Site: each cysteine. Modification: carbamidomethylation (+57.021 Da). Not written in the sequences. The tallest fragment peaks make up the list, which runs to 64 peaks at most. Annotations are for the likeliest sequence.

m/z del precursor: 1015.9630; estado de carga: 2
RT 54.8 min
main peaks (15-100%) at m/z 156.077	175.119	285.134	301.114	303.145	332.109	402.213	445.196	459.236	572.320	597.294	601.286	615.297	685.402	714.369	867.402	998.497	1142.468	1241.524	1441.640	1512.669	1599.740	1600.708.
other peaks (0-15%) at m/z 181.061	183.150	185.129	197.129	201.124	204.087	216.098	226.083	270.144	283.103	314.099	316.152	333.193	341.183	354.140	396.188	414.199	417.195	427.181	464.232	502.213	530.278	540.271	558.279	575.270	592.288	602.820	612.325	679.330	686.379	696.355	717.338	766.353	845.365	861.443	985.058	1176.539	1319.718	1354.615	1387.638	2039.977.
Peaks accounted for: 333.193 is y2, 464.232 is y3, 592.288 is y4, 679.330 is y5, 766.353 is y6, 867.402 is y7, 1142.468 is y9, 1241.524 is y10, 1354.615 is y11, 1441.640 is y12, 1512.669 is y13, 1599.740 is y14, 575.270 is y4-17, 301.114 is b4-18, 414.199 is b5-18
Hits:
* GSSSISASLVCDTSSQMWK	0.99
Modifications: only the fixed ones; Molecular formula: C83H135N23O32S2; Calculated monoisotopic mass: 2029.9085 Da; Precursor error: +1.5 ppm; Bonds covered: 12 of 18; Neutral mass: 2029.911 Da; Order not fixed by the main ion series: G1-I5, C11-D12, W18-K19

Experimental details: Proteolysis: trypsin. Acquired with HCD fragmentation.